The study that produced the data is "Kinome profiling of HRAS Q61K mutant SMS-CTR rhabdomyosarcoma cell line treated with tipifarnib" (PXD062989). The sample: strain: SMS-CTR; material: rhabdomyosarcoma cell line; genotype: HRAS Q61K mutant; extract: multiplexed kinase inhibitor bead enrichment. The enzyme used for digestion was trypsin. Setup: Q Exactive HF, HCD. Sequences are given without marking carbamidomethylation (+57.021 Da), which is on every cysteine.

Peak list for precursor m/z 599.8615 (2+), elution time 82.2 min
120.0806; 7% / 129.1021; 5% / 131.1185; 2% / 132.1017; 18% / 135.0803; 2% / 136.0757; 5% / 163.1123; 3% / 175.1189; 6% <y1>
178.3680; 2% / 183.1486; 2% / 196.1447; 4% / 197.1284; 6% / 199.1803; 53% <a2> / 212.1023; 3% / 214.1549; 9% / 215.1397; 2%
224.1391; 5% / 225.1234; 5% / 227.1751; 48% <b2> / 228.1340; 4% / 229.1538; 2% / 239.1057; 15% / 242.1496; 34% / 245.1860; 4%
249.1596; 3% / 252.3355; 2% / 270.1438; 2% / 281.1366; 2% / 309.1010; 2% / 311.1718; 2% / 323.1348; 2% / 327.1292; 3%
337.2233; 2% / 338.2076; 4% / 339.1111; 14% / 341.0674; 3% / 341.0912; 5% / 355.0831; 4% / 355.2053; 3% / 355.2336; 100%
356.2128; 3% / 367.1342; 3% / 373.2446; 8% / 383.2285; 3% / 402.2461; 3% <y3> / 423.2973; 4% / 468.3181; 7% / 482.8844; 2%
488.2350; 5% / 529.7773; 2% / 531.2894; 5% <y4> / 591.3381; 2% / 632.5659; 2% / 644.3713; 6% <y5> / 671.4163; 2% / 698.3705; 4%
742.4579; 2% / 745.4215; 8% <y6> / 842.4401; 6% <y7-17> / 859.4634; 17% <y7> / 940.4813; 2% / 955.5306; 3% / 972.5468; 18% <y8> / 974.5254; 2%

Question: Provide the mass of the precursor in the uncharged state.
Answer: The neutral mass is 1197.708 Da, from (m/z − 1.00728) × 2.

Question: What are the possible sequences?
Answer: LLLNTLENLR
Estimated confidence: firm
Other contenders: none close